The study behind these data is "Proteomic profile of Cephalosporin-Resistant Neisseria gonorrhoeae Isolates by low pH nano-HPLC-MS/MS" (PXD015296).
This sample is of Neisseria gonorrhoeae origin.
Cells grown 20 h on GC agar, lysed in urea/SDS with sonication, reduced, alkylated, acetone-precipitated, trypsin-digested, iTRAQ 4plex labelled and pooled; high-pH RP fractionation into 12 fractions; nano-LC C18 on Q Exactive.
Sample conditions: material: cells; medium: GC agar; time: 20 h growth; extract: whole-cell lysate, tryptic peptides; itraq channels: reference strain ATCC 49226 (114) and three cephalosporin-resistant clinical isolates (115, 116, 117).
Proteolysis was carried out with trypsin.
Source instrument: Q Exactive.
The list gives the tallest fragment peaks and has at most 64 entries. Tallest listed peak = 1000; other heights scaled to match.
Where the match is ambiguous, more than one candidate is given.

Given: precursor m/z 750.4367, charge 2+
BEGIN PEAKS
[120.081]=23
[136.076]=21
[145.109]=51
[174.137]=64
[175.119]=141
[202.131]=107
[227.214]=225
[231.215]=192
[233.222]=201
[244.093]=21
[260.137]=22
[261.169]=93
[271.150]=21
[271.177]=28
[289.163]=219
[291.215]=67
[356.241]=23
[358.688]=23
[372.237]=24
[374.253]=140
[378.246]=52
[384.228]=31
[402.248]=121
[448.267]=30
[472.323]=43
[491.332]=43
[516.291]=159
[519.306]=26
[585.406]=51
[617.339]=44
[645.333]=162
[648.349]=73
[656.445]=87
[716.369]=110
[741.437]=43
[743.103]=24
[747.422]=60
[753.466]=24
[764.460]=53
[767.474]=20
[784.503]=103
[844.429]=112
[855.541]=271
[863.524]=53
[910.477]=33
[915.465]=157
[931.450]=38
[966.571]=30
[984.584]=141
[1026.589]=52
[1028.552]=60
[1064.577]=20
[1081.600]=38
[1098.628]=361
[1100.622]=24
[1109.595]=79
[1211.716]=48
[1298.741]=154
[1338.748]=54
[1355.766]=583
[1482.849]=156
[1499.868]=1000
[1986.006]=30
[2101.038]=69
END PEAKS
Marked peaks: 175.119 -> y1 +R, 472.323 -> y4 +ALI, 585.406 -> y5 +L, 656.445 -> y6 +A, 784.503 -> y7 +Q, 855.541 -> y8 +A, 984.584 -> y9 +E, 1098.628 -> y10 +N, 1211.716 -> y11 +I, 1298.741 -> y12 +S, 202.131 -> b1 +[iTRAQ4plex]-G, 289.163 -> b2 +S, 402.248 -> b3 +I, 516.291 -> b4 +N, 645.333 -> b5 +E, 716.369 -> b6 +A, 844.429 -> b7 +Q, 915.465 -> b8 +A, 1028.552 -> b9 +L, 271.177 -> y2-17, 767.474 -> y7-17, 966.571 -> y9-18, 1081.600 -> y10-17, 271.150 -> b2-18, 174.137 -> a1, 261.169 -> a2, 374.253 -> a3, 617.339 -> a5, 741.437 -> p-18^2, 1499.868 -> p, 244.093 -> int(NE), 145.109 -> cleaved tag
Interpretation: [iTRAQ4plex]-GSINEAQALALIR (confidence 99%)
Elemental formula: C62[13C]3H114N19[15N]O20
Mass error: -0.1 ppm
Explained intensity: 63%
Bonds covered: 10 of 12
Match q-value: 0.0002
Protein match: Peptide methionine sulfoxide reductase MsrA/MsrB (msrAB, P14930)
Position in protein: 158-170
Precursor neutral mass: 1498.859 Da
Residues whose order the peaks leave open: A10-I12